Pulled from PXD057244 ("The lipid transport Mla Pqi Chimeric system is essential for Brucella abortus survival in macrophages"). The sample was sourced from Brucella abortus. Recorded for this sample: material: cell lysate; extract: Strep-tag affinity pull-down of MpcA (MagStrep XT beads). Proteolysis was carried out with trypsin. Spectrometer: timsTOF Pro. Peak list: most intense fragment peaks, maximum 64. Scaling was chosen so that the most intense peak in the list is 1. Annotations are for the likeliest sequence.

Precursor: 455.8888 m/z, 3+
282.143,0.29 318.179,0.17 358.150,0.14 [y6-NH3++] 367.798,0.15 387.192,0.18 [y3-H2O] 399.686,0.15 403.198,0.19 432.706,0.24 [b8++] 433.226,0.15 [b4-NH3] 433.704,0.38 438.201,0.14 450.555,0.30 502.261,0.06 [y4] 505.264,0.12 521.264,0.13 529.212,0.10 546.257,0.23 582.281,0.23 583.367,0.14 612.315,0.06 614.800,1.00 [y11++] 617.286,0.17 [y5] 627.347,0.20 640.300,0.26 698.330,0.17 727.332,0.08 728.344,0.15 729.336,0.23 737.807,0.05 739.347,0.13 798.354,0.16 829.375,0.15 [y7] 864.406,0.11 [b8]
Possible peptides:
1) HGVRSPDDPETR (prob. 0.90)
Modifications: none
Theoretical neutral mass: 1364.6433 Da
Error: +0.9 ppm
Bond coverage: 4 of 11
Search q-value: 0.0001
Protein's organism: Brucella abortus
Measured neutral mass: 1364.645 Da